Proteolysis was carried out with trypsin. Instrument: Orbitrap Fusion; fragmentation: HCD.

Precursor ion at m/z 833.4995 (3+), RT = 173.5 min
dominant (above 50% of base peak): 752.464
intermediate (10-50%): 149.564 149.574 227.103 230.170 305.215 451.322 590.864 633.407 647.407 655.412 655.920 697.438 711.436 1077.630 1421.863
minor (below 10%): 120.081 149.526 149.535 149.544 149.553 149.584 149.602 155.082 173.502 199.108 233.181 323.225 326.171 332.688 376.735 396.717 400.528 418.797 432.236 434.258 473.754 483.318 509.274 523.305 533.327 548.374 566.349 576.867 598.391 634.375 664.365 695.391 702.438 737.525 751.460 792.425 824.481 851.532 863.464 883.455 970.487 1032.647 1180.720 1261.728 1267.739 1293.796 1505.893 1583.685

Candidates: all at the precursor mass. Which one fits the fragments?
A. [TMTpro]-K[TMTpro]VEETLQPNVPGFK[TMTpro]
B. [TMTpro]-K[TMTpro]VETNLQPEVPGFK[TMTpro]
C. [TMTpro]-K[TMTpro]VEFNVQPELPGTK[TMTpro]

It is B, [TMTpro]-K[TMTpro]VETNLQPEVPGFK[TMTpro].

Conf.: 0.99
Labelled peaks:
120.081  imm(F)
155.082  int. PG
199.108  int. PE-CO
227.103  int. PE
305.215  whole tag
326.171  int. PEV
376.735  y4^2+
418.797  b2^2+
451.322  y1
483.318  b3^2+
590.864  b5^2+
598.391  y2
647.407  b6^2+
655.412  y3
711.436  b7^2+
737.525  b1
752.464  y4
824.481  b9^2+
851.532  y5
1077.630  y7
1180.720  b5
1293.796  b6
1421.863  b7